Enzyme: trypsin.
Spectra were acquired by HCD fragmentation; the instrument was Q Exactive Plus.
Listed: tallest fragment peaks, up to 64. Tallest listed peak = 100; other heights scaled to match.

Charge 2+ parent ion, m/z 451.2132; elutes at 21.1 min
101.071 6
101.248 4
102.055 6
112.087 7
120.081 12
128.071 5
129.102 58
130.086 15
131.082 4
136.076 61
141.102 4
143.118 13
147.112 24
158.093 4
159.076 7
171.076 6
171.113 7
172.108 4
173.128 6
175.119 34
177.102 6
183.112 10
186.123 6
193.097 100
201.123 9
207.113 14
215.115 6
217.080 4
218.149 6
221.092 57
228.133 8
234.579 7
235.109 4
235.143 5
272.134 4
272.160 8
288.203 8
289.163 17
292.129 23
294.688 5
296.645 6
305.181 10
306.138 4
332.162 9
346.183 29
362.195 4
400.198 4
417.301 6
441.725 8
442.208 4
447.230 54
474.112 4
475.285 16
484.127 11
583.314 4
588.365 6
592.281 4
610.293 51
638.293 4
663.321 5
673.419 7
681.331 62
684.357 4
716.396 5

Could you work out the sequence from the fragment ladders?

From precursor m/z 451.2132 and charge 2+, the neutral mass comes to 900.412 Da.

y series (read from the C-terminus; start 19.018, water plus a proton):
y1 175.119: +156.101 = R
y(n) 289.163: +114.044 = a mass that would fit N, or G + G
y(n) 346.183: +57.020 = G
y(n) 447.230: +101.047 = T
y(n) 610.293: +163.063 = Y
y(n) 681.331: +71.038 = A
From the last y ion up to MH+: 220.09 = a gap, perhaps G + Y

b series, N-terminal residue first, counted from a proton (1.007):
b2 221.092: +220.085 = a gap, perhaps G + Y
b3 292.129: +71.037 = A

Combined: {220.085}AYTG{114.044}R. These steps give only the mass of each gap.

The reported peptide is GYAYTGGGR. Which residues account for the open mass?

GY weighs 220.085, for the gap of 220.085.
GG weighs 114.043, for the gap of 114.044.
Calculated mass 900.409 Da; observed 900.412 Da.

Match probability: 99%
Interpreted peaks: 193.097 (a2) | 681.331 (y7) | 136.076 (imm(Y)) | 221.092 (b2) | 447.230 (y5) | 610.293 (y6) | 175.119 (y1) | 346.183 (y4) | 292.129 (b3) | 289.163 (y3) | 207.113 (int. YA-CO) | 332.162 (y7-H2O++) | 159.076 (int. TG) | 112.087 (imm(R-NH3)) | 215.115 (y2-NH3) | 296.645 (y6-H2O++) | 663.321 (y7-H2O) | 158.093 (y1-NH3) | 131.082 (int. TG-CO) | 442.208 (parent-H2O++) | 235.109 (int. YA) | 272.134 (y3-NH3) | 592.281 (y6-H2O)